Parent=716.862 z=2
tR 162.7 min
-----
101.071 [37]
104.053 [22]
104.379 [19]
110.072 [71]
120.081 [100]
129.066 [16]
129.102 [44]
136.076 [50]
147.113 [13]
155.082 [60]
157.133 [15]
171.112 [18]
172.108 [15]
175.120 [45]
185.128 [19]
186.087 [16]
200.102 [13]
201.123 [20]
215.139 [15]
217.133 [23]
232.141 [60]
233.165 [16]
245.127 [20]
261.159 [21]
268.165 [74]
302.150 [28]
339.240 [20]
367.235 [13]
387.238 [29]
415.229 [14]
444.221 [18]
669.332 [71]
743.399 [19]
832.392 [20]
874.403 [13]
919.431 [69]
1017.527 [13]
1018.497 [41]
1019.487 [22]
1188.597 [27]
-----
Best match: FPGLVSYPQPDGR
Match confidence: 0.99
Formula: C66H97N17O19
Share of listed intensity explained: 66%
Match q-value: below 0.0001
Protein's organism: Bordetella bronchiseptica
Neutral mass: 1431.709 Da
Order not fixed by the main ion series: F1-P2, P8-Q9, P10-D11
Ion assignments: immonium Q at 101.071, immonium F at 120.081, immonium Y at 136.076, internal PG at 155.082, internal GL at 171.112, y1 at 175.120, a2 at 217.133, y2 at 232.141, b2 at 245.127, internal PGL at 268.165, b3 at 302.150, internal PGLV at 367.235, a4 at 387.238, b4 at 415.229, y4 at 444.221, y6 at 669.332, y7 at 832.392, y8 at 919.431, y9 at 1018.497, y11 at 1188.597

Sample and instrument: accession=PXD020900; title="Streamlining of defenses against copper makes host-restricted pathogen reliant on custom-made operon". Derived from Bordetella bronchiseptica. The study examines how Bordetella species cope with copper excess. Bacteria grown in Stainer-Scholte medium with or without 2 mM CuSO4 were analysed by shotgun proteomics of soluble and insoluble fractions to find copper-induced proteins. French press lysis; ultracentrifugation into soluble and insoluble fractions; short SDS-PAGE stacking, one gel slice per sample, in-gel trypsin digestion; nanoLC C18 500 mm, 170 min gradient; Q Exactive HCD top-15 DDA. The sample: material: cells; medium: Stainer-Scholte medium. Enzyme: trypsin. The instrument was Q Exactive.